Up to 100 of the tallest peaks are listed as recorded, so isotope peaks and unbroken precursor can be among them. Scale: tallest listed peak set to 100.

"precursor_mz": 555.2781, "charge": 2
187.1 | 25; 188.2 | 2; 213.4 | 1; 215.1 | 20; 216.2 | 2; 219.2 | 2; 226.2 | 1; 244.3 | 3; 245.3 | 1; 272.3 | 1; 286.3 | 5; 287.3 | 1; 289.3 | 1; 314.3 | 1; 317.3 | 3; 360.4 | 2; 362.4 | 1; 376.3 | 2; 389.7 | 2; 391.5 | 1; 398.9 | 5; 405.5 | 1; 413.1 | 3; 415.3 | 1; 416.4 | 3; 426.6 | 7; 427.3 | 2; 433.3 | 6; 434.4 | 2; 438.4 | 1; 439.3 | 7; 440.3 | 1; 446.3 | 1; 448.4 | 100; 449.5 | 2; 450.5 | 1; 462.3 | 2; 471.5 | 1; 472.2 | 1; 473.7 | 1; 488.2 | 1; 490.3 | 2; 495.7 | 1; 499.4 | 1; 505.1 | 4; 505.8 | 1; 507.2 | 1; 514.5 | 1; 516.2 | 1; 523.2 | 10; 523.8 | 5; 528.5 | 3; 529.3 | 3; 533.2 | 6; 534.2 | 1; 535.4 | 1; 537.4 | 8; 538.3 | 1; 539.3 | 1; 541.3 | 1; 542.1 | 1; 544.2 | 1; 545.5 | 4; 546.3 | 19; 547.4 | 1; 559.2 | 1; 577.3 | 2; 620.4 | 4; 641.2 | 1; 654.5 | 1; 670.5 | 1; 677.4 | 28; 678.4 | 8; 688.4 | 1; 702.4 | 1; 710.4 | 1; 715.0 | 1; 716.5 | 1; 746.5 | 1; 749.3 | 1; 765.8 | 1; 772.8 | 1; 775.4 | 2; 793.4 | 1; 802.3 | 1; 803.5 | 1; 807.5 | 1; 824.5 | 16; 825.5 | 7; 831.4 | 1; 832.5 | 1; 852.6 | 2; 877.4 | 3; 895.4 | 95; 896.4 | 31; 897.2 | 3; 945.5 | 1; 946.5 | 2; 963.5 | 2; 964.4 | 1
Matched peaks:
| m/z | ion |
|---|---|
| 317.3 | y3+ |
| 620.4 | y6+ |
| 677.4 | y7+ |
| 824.5 | y8+ |
| 895.4 | y9+ |
| 448.4 | y9++ |
| 215.1 | b2+ |
| 286.3 | b3+ |
| 433.3 | b4+ |
| 490.3 | b5+ |
| 963.5 | b10+ |
| 877.4 | y9-H2O+ |
| 187.1 | a2+ |
| 546.3 | parent-H2O++ |
| 434.4 | b4+ isotope |
| 678.4 | y7+ isotope |
| 825.5 | y8+ isotope |
| 896.4 | y9+ isotope |
| 964.4 | b10+ isotope |
Putative IDs: {"TIAM[Oxidation]GSSEGLK": "99%"}
PTMs: oxidation on M4; Molecular formula: C45H80N12O18S; Explained intensity: 72%; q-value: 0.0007; Observed mass: 1108.542 Da; Order taken from the database: T1-I2, S6-E8, G9-L10

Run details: Species listed for the study: Bathymodiolus thermophilus and Bathymodiolus azoricus. The sample: material: gill tissue. Digestion enzyme: trypsin. Fragments were measured at unit resolution, so match them within 0.5 m/z.